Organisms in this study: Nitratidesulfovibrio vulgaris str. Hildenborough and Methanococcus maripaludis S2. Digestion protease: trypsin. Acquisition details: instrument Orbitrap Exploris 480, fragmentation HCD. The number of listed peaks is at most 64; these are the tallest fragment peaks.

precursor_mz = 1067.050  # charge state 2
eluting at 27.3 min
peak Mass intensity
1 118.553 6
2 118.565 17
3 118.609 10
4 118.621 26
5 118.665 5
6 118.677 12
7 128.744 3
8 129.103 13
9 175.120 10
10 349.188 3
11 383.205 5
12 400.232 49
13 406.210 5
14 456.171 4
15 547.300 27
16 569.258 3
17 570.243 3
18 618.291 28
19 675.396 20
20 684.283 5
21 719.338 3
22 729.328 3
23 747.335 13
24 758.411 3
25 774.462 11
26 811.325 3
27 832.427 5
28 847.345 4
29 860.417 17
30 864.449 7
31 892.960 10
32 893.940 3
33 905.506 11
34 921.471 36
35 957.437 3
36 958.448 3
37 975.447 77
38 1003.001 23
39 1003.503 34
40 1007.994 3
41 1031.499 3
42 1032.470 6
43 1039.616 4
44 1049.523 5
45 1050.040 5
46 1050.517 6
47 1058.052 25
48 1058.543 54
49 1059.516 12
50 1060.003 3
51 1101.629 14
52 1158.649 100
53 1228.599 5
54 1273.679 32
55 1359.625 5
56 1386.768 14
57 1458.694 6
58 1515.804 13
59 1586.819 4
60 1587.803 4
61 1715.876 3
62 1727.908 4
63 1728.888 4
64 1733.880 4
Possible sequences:
#1 KYGGPDEIDGPVMVKFPGAR: 99%
Mods: none
Theoretical neutral mass: 2132.0725 Da
Cleavages seen: 15 of 19
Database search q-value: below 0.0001
Taxon: Methanococcus maripaludis
Order not fixed by the main ion series: P5-D6, P11-V12, P17-A19
Labelled peaks: {"y11": 1158.649, "b9": 975.447, "precursor-NH3²⁺": 1058.543, "y4": 400.232, "y18²⁺": 921.471, "y19²⁺+i": 1003.503, "y12": 1273.679, "b6": 618.291, "y5": 547.300, "precursor-H2O²⁺": 1058.052, "y19²⁺": 1003.001, "y6": 675.396, "b8": 860.417, "y10": 1101.629, "y13": 1386.768, "y14": 1515.804, "b7": 747.335, "y8": 905.506, "y7": 774.462, "y1": 175.120, "y17²⁺": 892.960, "y16²⁺": 864.449, "b10": 1032.470, "b14": 1458.694, "a8": 832.427, "b4": 406.210, "b12": 1228.599, "b13": 1359.625, "y4-NH3": 383.205, "b16": 1733.880, "a7": 719.338, "internal PDEID": 570.243, "b3": 349.188, "b9-H2O+i": 958.448, "y14²⁺": 758.411, "b7-H2O": 729.328, "b9-H2O": 957.437}